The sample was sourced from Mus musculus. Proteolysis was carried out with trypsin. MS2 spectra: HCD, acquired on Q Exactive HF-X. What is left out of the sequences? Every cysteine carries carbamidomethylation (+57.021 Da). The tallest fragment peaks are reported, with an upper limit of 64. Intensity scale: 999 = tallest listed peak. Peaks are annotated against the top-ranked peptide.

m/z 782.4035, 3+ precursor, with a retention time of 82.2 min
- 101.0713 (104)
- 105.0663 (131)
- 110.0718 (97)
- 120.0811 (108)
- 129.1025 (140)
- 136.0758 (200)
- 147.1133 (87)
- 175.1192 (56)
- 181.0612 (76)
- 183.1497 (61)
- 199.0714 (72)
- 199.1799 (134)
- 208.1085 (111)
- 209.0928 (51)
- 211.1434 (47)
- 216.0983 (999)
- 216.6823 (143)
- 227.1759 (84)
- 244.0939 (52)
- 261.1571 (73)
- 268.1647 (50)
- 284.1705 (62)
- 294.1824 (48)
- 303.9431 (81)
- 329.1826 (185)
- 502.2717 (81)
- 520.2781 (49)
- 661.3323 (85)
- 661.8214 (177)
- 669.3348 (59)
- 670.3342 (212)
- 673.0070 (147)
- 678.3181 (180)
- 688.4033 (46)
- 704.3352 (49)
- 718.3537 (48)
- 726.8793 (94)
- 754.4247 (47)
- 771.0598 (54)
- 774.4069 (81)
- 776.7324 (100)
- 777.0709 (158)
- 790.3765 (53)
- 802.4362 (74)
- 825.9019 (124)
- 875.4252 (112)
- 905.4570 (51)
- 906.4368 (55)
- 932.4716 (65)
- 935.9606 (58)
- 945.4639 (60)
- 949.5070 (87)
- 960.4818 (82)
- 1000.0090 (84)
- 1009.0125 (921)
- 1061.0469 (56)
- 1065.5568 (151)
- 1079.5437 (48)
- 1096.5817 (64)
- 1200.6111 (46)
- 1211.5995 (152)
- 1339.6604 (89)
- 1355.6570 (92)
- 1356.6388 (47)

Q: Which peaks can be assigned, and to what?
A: 101.07 (imm Q), 110.07 (imm H), 120.08 (imm F), 129.10 (y1-H2O), 136.08 (imm Y), 147.11 (y1), 183.15 (internal-LP-CO), 199.07 (b2-NH3), 211.14 (internal-LP), 216.10 (b2), 268.16 (internal-LPG), 284.17 (y2), 329.18 (b3), 502.27 (y4), 673.01 (y19^3+), 704.34 (y6), 776.73 (precursor-NH3^3+), 777.07 (precursor-NH3^3+ M+1), 790.38 (y14^2+), 825.90 (y15^2+), 875.43 (y16^2+), 960.48 (y18^2+), 1000.01 (y19-H2O^2+), 1009.01 (y19^2+), 1065.56 (y20^2+), 1079.54 (y9)

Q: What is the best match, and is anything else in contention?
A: SQLPGIVAGGRDDLYVSDAFHK 99%